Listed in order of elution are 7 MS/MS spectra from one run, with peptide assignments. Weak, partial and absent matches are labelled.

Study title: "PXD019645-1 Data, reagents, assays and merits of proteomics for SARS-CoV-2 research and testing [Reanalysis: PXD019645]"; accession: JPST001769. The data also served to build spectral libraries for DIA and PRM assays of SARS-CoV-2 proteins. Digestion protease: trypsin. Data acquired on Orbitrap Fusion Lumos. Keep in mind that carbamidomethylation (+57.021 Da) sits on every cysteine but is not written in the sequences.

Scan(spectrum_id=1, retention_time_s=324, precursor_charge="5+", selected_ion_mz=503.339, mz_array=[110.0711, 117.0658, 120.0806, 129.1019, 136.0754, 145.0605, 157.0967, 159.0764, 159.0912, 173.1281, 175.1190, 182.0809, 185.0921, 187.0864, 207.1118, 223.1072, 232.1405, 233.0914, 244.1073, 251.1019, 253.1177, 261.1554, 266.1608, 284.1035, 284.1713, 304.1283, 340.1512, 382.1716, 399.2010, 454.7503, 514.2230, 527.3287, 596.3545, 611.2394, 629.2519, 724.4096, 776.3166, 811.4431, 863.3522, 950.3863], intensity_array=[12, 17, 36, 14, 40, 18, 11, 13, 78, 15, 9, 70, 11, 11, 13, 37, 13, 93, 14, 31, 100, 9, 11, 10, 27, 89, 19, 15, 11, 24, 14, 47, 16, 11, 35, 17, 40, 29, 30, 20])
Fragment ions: nothing assigned
Best candidate: no confident match

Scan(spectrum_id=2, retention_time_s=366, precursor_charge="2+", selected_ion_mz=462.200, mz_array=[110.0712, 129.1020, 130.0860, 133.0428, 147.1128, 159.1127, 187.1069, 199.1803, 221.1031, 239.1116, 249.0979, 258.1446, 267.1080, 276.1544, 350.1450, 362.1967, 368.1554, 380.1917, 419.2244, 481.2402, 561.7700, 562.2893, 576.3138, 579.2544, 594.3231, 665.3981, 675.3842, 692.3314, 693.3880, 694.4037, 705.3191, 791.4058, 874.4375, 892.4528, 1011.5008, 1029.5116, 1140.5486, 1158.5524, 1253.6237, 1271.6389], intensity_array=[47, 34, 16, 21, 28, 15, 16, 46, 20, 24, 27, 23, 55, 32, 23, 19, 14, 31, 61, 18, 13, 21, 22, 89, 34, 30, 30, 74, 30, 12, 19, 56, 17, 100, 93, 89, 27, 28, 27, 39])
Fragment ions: nothing assigned
Best candidate: not identified

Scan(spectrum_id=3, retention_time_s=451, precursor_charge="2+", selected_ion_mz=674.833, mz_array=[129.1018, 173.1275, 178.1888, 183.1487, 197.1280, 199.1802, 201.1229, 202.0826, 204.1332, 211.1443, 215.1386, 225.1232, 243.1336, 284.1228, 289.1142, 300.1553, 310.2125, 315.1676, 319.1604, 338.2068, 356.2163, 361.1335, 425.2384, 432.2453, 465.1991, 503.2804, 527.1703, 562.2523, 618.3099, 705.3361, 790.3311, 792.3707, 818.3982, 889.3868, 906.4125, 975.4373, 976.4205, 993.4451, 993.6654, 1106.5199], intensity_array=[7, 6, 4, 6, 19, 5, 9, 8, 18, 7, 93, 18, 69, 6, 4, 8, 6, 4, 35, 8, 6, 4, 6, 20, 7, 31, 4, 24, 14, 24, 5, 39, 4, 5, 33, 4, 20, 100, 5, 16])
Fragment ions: nothing assigned
Best candidate: no peptide assigned

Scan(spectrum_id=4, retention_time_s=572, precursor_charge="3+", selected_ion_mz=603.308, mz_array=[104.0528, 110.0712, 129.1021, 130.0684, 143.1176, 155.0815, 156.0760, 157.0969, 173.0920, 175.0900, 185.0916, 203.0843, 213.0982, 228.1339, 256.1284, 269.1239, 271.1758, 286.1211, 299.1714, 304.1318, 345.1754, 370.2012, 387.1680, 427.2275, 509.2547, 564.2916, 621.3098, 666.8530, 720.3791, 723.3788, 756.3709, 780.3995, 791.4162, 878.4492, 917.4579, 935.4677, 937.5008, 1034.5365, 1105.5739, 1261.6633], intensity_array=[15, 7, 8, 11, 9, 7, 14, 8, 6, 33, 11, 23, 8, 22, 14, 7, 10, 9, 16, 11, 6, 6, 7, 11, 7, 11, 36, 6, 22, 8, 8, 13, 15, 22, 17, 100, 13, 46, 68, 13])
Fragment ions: nothing assigned
Best candidate: unknown

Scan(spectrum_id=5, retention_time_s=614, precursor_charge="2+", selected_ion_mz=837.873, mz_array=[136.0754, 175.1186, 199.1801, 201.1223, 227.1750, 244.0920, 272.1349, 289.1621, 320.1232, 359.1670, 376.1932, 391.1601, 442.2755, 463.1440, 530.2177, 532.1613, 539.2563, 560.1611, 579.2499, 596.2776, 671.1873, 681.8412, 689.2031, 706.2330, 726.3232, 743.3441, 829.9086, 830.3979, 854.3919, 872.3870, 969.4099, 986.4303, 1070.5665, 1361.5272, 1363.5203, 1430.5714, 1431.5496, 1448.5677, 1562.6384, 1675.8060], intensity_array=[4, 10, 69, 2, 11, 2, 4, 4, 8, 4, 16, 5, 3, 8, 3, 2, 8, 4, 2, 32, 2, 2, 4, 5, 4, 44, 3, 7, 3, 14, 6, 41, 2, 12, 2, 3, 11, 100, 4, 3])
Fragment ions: nothing assigned
Best candidate: not identified

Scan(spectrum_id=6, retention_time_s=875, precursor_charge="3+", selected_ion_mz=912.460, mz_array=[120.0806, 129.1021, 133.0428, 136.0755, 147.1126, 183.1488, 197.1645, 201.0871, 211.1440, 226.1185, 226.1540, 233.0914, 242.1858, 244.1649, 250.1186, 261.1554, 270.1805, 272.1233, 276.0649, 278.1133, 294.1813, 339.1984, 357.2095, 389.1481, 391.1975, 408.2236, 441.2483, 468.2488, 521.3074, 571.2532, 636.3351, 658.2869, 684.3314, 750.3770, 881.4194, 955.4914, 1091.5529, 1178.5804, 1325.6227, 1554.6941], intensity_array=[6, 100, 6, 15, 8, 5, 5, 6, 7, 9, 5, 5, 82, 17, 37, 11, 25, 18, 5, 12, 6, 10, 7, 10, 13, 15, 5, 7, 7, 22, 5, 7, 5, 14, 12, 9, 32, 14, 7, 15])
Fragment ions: nothing assigned
Best candidate: no reliable match

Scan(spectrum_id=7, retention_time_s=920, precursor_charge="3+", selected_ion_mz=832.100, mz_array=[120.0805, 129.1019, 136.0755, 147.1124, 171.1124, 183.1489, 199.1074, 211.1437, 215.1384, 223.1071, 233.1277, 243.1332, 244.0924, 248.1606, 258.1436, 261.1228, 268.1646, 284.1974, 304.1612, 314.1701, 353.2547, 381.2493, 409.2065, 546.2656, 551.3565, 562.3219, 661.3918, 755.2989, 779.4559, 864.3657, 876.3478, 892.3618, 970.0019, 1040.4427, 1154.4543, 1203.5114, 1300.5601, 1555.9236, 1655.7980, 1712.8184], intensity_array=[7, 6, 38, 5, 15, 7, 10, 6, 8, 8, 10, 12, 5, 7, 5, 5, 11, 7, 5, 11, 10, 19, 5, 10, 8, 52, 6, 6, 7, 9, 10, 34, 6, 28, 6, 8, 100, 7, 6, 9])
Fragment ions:
- y1 +K, 147.1124
- y14, 1655.7980
- y15 +G, 1712.8184
- y17^2+ +LL, 970.0019
- b2 +IE, 243.1332
- b3 +A, 314.1701
- y1-H2O, 129.1019
- a2, 215.1384
- imm(F), 120.0805
- imm(Y), 136.0755
Best candidate: IEALELLGASFANDRENYDIIK
Probability: 90%